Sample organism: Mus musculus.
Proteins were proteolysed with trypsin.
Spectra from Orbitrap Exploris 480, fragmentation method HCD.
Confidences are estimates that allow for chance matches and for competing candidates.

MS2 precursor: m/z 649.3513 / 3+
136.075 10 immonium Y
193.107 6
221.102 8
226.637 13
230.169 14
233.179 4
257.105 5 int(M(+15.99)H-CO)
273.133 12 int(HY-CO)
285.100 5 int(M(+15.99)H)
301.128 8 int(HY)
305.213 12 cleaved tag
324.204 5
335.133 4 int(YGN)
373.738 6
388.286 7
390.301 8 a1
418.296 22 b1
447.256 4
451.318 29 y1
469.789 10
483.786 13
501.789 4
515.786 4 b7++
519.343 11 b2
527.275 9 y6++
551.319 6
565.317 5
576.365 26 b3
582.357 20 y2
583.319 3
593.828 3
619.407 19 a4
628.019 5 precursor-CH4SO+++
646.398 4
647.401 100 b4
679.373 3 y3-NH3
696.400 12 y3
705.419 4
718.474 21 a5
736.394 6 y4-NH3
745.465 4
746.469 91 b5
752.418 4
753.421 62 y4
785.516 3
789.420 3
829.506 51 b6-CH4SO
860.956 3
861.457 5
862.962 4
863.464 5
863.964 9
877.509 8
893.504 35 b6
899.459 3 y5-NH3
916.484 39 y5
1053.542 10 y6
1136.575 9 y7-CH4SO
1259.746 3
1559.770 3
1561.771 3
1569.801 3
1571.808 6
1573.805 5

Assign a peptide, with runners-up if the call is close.
(+304.21)-LTGAVM(+15.99)HYGNMK(+304.21), 0.99

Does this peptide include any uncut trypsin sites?
None were missed.

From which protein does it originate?
Myosin-2 (Myh2, G3UW82), residues 355 to 366 (other genes whose proteins hold it: 5).

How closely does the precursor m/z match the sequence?
Using the theoretical m/z of 649.3543, one obtains an error of -4.6 ppm.

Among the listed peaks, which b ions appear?
b1, b2, b3, b4, b5, b6 and b7.